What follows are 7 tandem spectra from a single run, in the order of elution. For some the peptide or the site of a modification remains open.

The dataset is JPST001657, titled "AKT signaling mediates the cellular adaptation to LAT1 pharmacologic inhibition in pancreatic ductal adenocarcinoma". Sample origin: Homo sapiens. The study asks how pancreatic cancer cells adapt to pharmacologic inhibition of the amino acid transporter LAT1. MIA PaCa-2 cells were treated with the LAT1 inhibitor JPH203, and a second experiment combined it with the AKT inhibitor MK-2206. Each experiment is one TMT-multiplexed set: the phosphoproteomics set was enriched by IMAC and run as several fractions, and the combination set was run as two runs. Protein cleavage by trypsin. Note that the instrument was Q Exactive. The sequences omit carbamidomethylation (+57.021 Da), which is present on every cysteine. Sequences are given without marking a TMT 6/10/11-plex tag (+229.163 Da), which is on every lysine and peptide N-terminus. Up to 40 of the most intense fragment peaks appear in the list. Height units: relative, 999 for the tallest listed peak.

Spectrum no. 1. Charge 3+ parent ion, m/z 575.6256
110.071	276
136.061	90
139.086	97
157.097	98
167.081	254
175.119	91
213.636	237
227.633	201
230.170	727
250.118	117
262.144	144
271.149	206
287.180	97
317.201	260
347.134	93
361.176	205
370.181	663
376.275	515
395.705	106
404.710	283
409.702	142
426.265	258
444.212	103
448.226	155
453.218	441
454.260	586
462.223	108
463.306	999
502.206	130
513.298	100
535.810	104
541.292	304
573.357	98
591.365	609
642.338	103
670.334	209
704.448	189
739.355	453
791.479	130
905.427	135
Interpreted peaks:
ion	m/z
imm H	110.071
b2^2	227.633
intact tag	230.170
b3-18^2	262.144
b3^2	271.149
y3-18^2	287.180
b1	317.201
b5-98^2	370.181
y1	376.275
a2	426.265
b2	454.260
b7-98^2	462.223
y2	463.306
b7-18^2	502.206
a3	513.298
b3	541.292
y3-18	573.357
y3	591.365
a4	642.338
b4	670.334
y4	704.448
b5-98	739.355
y5	791.479
Peptide candidates:
- SHSES[Phospho]PSLQSK	0.99
Formula: C64[13C]8H120N17[15N]2O27P
Theoretical neutral mass: 1723.8548 Da
Precursor mass error: +0.1 ppm
Cleavage: one end was not made by the enzyme

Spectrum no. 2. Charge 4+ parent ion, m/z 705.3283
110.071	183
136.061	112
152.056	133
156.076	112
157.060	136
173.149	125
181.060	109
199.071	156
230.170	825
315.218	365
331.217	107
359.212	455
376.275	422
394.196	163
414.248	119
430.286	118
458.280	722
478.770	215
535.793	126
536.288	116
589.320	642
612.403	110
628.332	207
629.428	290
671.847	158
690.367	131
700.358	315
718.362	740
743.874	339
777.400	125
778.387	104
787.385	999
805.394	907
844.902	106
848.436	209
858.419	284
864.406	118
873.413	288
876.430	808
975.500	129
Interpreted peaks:
ion	m/z
intact tag	230.170
y3^2	315.218
a1	331.217
b1	359.212
y1	376.275
y5-98^2	414.248
a2	430.286
b2	458.280
y6-98^2	478.770
y7-98^2	535.793
b3	589.320
y3-17	612.403
y9-98^2	628.332
y3	629.428
y10-98^2	671.847
a4	690.367
b4-18	700.358
b4	718.362
y12-98^2	743.874
a5	777.400
b5-18	787.385
b5	805.394
a6	848.436
b6-18	858.419
b6	876.430
b7	975.500
Peptide candidates:
- EVMESAVGNSSGSGQNEES[Phospho]PRK selected as M+1	0.98
Formula: C105[13C]8H188N31[15N]2O46PS
Theoretical neutral mass: 2816.3054 Da

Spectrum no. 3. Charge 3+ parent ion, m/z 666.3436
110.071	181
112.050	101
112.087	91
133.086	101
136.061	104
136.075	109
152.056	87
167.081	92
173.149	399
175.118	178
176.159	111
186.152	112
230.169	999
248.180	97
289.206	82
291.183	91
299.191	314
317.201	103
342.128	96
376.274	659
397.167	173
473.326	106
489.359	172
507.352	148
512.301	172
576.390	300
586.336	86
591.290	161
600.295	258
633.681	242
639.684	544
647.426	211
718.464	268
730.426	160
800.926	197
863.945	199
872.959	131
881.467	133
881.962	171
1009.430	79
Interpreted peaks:
ion	m/z
imm R-17	112.087
intact tag	230.169
y1	376.274
b1	397.167
y2	489.359
y3	576.390
b9-98^2	591.290
precursor-98^3	633.681
y4	647.426
y5	718.464
y13^2	800.926
Peptide candidates:
- S[Phospho]PAREGEQDAASLK	0.90
Formula: C75[13C]8H140N21[15N]2O31P
Theoretical neutral mass: 1996.0032 Da
Precursor mass error: +2.9 ppm
Cleavage: one end was not made by the enzyme

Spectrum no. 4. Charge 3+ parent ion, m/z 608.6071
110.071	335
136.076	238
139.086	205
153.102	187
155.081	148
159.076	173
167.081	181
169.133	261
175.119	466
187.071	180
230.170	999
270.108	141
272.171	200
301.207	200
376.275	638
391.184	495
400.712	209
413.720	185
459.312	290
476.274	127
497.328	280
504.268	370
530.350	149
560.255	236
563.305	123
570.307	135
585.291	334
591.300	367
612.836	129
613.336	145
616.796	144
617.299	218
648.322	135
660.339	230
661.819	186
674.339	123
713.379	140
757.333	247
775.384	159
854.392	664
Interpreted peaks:
ion	m/z
imm H	110.071
y1	175.119
intact tag	230.170
y5	585.291
y7	757.333
y8	854.392
Peptide candidates:
- CLSTT[Phospho]PPGDMAHAR selected as M+1	0.25
- CLS[Phospho]TTPPGDMAHAR selected as M+1	0.05
- CLST[Phospho]TPPGDMAHAR selected as M+1	0.05
- none of these	0.65
The site of the modification is ambiguous.

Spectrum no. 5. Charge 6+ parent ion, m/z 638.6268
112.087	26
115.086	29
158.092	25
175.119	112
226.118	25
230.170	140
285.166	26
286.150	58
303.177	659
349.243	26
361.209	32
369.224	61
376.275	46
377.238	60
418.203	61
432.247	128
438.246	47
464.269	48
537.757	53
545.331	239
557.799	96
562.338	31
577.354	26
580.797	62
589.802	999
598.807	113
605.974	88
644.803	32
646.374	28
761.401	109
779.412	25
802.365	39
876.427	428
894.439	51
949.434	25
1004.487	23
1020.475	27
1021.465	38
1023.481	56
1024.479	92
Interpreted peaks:
ion	m/z
imm R-17	112.087
intact tag	230.170
y1	376.275
b7^2	537.757
y3	562.338
b9^2	644.803
y17^2	1021.465
Peptide candidates:
- REESPMDVDQPSPSAQDTQSIASDGT[Phospho]PQGEK selected as M+1	0.25
- REESPMDVDQPS[Phospho]PSAQDTQSIASDGTPQGEK selected as M+1	0.10
- REESPMDVDQPSPSAQDTQSIAS[Phospho]DGTPQGEK selected as M+1	0.10
- REESPMDVDQPSPSAQDTQS[Phospho]IASDGTPQGEK selected as M+1	0.05
- none of these	0.50
The site of the modification is ambiguous.

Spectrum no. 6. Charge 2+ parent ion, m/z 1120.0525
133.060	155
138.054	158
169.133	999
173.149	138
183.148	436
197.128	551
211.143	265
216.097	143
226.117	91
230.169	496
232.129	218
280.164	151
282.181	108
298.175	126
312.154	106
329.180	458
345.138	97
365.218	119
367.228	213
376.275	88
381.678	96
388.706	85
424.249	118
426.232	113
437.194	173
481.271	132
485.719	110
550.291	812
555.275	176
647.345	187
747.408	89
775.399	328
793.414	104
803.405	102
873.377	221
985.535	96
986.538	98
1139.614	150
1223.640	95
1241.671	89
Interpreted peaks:
ion	m/z
y1	133.060
intact tag	230.169
y2	232.129
internal PLS-18	280.164
internal PLA	282.181
internal PLS	298.175
y3-17	312.154
y3	329.180
internal SQE	345.138
b1	367.228
b2	424.249
internal PLSQ	426.232
b3	481.271
b4-98	550.291
internal PLSQE	555.275
b5-98	647.345
b6-98	775.399
b6	873.377
b8-98	985.535
b8-98 13C	986.538
Peptide candidates:
- HGGS[Phospho]PQPLATTPLSQEPVN	0.95
Formula: C91[13C]4H153N25[15N]O34P
Theoretical neutral mass: 2238.0885 Da
Precursor mass error: +0.9 ppm
Cleavage: one end was not made by the enzyme

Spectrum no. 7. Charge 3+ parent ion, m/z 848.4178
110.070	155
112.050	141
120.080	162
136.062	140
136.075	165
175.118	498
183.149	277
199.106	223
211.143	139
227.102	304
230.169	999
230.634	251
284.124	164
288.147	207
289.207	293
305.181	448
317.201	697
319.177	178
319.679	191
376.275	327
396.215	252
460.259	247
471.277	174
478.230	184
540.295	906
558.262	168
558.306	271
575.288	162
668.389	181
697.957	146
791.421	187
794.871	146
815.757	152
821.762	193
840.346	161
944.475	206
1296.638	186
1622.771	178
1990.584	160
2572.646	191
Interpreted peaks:
ion	m/z
y1	175.118
internal LP-28	183.149
internal PE-28	199.106
internal LP	211.143
internal PE	227.102
intact tag	230.169
y3^2	230.634
internal GPE	284.124
y4^2	288.147
a1	289.207
b1	317.201
y3	460.259
b3	471.277
internal PPGPE	478.230
b4-98	540.295
y4-17	558.262
y4	575.288
b7-98	791.421
y17-17^2	944.475
y11-18	1296.638
Peptide candidates:
- SPGS[Phospho]PPGPELPIETALDDRER selected as M+1	0.55
- SPGSPPGPELPIET[Phospho]ALDDRER selected as M+1	0.35
The site of the modification is ambiguous.